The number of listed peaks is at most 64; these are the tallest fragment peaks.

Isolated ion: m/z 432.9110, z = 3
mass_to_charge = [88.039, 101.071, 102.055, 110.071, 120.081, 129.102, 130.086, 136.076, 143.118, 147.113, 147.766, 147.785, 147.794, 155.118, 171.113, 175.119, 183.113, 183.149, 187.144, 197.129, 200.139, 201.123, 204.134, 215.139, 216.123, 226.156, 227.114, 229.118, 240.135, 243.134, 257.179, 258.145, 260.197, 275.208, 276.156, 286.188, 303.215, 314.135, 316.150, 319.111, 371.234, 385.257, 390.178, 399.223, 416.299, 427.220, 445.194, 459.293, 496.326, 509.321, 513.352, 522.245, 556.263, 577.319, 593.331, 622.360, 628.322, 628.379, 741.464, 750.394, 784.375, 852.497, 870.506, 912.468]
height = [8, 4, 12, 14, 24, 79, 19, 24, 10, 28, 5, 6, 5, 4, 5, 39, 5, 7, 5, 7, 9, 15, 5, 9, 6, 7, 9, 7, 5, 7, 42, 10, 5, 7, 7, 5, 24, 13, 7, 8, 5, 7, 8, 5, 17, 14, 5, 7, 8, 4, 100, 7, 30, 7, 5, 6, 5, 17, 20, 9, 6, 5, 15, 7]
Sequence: not identified
Observed mass: 1295.711 Da

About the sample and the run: Source species: Borreliella burgdorferi. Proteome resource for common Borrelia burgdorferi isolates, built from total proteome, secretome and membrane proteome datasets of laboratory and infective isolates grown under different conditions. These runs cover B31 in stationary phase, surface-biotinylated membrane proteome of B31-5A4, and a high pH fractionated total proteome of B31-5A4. Recorded for this sample: run type: fraction series; strain: B31-5A4; extract: total proteome, high pH reversed-phase fractionation; fraction: fraction 13.